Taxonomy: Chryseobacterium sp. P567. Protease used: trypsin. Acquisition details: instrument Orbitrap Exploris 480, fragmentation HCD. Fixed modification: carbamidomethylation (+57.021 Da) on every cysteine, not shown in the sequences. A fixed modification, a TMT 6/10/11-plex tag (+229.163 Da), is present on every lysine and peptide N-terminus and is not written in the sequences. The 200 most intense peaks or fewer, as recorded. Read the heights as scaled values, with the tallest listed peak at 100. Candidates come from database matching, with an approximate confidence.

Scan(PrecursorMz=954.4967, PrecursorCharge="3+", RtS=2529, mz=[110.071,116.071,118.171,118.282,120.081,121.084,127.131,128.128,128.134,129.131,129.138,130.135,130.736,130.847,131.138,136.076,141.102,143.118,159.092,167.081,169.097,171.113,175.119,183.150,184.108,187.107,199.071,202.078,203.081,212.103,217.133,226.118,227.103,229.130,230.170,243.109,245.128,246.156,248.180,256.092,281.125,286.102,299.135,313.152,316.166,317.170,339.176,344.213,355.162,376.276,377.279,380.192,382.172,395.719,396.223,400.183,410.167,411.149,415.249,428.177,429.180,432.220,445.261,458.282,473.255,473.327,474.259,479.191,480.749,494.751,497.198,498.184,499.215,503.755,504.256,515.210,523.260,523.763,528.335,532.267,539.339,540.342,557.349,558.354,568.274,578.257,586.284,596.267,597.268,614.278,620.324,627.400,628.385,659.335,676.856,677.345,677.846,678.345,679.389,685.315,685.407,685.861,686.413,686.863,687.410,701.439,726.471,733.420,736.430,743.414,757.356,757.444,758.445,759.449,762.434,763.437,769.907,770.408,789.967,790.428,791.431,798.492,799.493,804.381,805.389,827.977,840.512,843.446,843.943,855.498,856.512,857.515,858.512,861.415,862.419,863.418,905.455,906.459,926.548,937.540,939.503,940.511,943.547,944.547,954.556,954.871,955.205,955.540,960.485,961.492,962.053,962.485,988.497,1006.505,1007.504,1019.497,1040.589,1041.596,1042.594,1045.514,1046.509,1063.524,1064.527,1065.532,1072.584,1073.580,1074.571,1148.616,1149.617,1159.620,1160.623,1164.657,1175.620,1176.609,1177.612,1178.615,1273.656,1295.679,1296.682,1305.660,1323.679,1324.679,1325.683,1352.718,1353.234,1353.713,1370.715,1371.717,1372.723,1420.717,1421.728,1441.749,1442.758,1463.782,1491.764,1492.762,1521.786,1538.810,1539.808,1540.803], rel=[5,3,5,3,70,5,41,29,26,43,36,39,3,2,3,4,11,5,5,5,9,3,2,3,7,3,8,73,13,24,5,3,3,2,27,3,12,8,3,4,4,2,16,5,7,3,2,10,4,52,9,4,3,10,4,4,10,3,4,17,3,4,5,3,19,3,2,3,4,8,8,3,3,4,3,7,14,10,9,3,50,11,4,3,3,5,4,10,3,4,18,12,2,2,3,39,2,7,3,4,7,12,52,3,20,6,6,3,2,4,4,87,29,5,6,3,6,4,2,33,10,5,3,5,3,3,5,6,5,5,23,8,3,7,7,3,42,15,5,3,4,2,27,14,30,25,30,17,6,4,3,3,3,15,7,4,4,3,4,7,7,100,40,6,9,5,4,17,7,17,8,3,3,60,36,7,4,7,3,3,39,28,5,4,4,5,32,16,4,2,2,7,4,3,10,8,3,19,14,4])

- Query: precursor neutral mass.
  The calculation (m/z − 1.00728) × 3 returns 2860.468 Da.

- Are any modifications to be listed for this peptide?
  None to report.

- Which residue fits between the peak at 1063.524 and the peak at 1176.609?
  The observed gap, 113.085, agrees with the residue mass of leucine or isoleucine (L/I), 113.084.

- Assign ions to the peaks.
  376.28 (y1) | 539.34 (y2) | 686.41 (y3) | 757.44 (y4) | 856.51 (y5) | 943.55 (y6) | 1072.58 (y7) | 1159.62 (y8) | 1273.66 (y9) | 1370.72 (y10) | 685.86 (y10^2) | 1441.75 (y11) | 1538.81 (y12) | 769.91 (y12^2) | 843.45 (y13^2) | 344.21 (b1) | 473.26 (b2) | 620.32 (b3) | 677.35 (b4) | 790.43 (b5) | 905.46 (b6) | 1006.51 (b7) | 1063.52 (b8) | 1176.61 (b9) | 1323.68 (b10) | 1491.76 (b12) | 676.86 (y10-18^2) | 1521.79 (y12-17) | 659.34 (b4-18) | 988.50 (b7-18) | 1045.51 (b8-18) | 1305.66 (b10-18) | 445.26 (a2) | 762.43 (a5) | 1148.62 (a9) | 1295.68 (a10) | 1463.78 (a12) | 141.10 (int. PA-28) | 143.12 (int. GI-28) | 169.10 (int. PA) | 171.11 (int. GI) | 184.11 (int. PN-28) | 187.11 (int. SV) | 212.10 (int. PN) | 217.13 (int. FP-28) | 245.13 (int. FP) | 281.13 (int. PNS-18) | 299.14 (int. PNS) | 316.17 (int. FPA) | 380.19 (int. PAPN) | 428.18 (int. PNSE) | 515.21 (int. PNSES) | 596.27 (int. PAPNSE) | 614.28 (int. PNSESV) | 120.08 (F immonium) | 136.08 (Y immonium) | 230.17 (whole tag) | 127.13 (tag reporter) | 128.13 (tag reporter) | 128.13 (tag reporter) | 129.13 (tag reporter) | 129.14 (tag reporter) | 130.14 (tag reporter) | 131.14 (tag reporter) | 121.08 (F immonium 13C) | 317.17 (int. FPA 13C) | 377.28 (y1 13C) | 429.18 (int. PNSE 13C) | 474.26 (b2 13C) | 540.34 (y2 13C) | 597.27 (int. PAPNSE 13C) | 678.35 (b4 13C) | 687.41 (y3 13C) | 758.45 (y4 13C) | 759.45 (y4 13C2) | 763.44 (a5 13C) | 770.41 (y12^2 13C) | 791.43 (b5 13C) | 843.94 (y13^2 13C) | 857.52 (y5 13C) | 858.51 (y5 13C2) | 906.46 (b6 13C) | 944.55 (y6 13C) | 1007.50 (b7 13C) | 1046.51 (b8-18 13C) | 1064.53 (b8 13C) | 1065.53 (b8 13C2) | 1073.58 (y7 13C) | 1149.62 (a9 13C) | 1160.62 (y8 13C) | 1177.61 (b9 13C) | 1178.62 (b9 13C2) | 1296.68 (a10 13C) | 1324.68 (b10 13C) | 1325.68 (b10 13C2) | 1371.72 (y10 13C) | 1372.72 (y10 13C2) | 1442.76 (y11 13C) | 1492.76 (b12 13C) | 1539.81 (y12 13C) | 1540.80 (y12 13C2)

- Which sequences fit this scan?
  NEFGIDTGIFPAPNSESVAFYK
Certainty: 0.99

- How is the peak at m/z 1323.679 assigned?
  For m/z 1323.679, the assignment is b10: the first 10 residues (NEFGIDTGIF), charge 1+.

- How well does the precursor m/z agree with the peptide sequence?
  Against the calculated m/z of 954.4969, the error is -0.2 ppm.